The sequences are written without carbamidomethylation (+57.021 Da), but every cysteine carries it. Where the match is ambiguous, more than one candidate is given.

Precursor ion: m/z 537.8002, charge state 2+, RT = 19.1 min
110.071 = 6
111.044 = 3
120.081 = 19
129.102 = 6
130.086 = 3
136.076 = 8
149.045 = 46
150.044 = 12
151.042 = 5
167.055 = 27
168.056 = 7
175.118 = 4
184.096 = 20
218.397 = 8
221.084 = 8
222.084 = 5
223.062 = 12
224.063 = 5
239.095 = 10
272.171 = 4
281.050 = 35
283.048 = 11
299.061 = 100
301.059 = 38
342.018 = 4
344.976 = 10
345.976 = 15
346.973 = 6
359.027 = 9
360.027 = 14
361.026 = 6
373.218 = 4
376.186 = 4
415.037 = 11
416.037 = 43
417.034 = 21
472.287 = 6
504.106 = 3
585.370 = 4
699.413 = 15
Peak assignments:
175.12 → y1 +R
272.17 → y2 +P
373.22 → y3 +T
472.29 → y4 +V
585.37 → y5 +I
699.41 → y6 +N
376.19 → b2 +FK(+100.02)
120.08 → F immonium
Peptide call: FK(+100.02)NIVTPR
Chance of being right: 40%
Precursor neutral mass: 1073.586 Da

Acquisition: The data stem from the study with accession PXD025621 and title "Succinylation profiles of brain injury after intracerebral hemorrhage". The biological source of the sample is Mus musculus. The study asks how lysine succinylation of brain proteins changes after intracerebral hemorrhage in mice. Hemorrhage was induced by collagenase injection into the left striatum, with saline-injected sham controls. Brain tissue was taken 3 days later for label-free quantitative succinylproteomics, with three biological replicates per group. Brain tissue lysed in urea buffer with nicotinamide and trichostatin A, trypsin-digested, succinyllysine peptides enriched with antibody beads, C18 ZipTip desalting; EASY-nLC 1200 reverse-phase gradient, Q Exactive HF(-X) data-dependent HCD, label-free quantification. Conditions of this sample: strain: C57BL/6; material: brain tissue; treatment: sham (saline injection); time: 3 days after surgery; extract: succinyllysine-enriched peptides. Protein digestion was performed with trypsin. Tandem mass spectra were obtained on Q Exactive HF by means of HCD fragmentation.